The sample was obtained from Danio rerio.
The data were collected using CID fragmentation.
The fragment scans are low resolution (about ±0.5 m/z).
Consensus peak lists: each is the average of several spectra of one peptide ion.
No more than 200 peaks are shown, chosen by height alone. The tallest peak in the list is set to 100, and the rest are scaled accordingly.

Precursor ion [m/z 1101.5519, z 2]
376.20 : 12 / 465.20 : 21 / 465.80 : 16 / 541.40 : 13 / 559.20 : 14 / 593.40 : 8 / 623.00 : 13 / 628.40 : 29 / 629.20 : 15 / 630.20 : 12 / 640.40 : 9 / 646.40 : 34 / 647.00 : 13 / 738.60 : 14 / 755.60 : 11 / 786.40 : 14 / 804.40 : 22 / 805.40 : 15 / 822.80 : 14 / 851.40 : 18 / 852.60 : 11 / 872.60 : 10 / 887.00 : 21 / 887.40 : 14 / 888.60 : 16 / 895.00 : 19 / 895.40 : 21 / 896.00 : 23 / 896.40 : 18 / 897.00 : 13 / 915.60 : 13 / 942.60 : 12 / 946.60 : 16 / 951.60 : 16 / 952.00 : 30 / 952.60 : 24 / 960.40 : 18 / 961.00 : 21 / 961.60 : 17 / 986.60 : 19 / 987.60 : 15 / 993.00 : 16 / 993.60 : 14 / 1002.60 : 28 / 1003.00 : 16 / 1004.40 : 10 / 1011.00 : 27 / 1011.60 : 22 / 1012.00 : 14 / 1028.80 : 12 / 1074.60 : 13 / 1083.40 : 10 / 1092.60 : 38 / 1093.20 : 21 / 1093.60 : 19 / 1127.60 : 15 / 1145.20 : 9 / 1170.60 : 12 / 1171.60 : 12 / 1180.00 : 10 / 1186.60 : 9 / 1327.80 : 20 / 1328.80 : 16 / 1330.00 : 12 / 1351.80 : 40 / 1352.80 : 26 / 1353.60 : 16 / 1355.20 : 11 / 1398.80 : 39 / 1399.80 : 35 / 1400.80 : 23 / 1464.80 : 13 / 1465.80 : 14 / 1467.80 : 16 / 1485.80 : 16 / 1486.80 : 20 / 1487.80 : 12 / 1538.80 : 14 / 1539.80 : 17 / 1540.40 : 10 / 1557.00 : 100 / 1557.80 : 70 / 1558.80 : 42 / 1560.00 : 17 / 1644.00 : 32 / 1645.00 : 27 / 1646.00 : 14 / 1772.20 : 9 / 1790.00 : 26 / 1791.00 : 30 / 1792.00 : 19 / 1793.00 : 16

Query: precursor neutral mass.
In daltons, 2201.089, from (m/z − 1.00728) × 2.

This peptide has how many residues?
20 residues long.

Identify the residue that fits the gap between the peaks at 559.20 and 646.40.
Here the gap is 87.20, a match for serine (S) with its residue mass of 87.03.

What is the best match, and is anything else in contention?
VEALPVELPEHIASASFETY [99%]

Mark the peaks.
1557.00  b15
1557.80  b15 isotope
1351.80  y12
1398.80  b13
1092.60  precursor-H2O 2+
1399.80  b13 isotope
646.40  y5
1644.00  b16
1645.00  b16 isotope
1790.00  y16
1352.80  y12 isotope
804.40  y7
1327.80  b12
1328.80  b12 isotope
1485.80  b14
559.20  y4
786.40  y7-H2O
738.60  b7
1465.80  y13 isotope
541.40  y4-H2O
1464.80  y13